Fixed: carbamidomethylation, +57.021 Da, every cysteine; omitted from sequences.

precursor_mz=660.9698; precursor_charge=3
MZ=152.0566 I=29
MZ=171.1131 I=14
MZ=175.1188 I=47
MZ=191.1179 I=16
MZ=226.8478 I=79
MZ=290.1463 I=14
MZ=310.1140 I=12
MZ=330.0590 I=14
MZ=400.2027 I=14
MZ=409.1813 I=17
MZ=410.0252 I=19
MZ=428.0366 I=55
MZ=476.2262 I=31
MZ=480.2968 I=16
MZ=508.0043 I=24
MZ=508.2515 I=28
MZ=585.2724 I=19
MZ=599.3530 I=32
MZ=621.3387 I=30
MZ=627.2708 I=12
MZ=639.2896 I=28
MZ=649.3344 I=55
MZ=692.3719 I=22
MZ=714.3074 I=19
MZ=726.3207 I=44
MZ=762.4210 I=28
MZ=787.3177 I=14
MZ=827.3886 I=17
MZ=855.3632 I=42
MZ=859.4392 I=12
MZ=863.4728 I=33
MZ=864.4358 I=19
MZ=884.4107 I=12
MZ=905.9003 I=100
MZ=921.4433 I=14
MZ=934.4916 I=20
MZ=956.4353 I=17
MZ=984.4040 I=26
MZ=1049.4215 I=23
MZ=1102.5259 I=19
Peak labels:
175.1188	y1
290.1463	y2
476.2262	y3
639.2896	y4
726.3207	y5
855.3632	y6
984.4040	y7
905.9003	y14++
171.1131	b2
884.4107	b8
627.2708	internal PERED
714.3074	internal PEREDS
Peptide call: GLPEREDSLEESYWDR
Confidence: 99%
Molecular formula: C85H125N23O32 | Monoisotopic mass: 1979.8861 Da | Backbone bonds with an ion: 9 of 15 | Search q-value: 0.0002 | Organism: Escherichia coli

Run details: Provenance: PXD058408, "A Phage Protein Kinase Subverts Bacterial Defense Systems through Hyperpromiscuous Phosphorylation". The sample originates from Escherichia coli. Cells were lysed in guanidinium buffer, proteins precipitated on filter plates and digested with trypsin, and phosphopeptides enriched with Fe-NTA beads. Sample details: material: cells. enzyme=trypsin. Tandem mass spectra were obtained by HCD.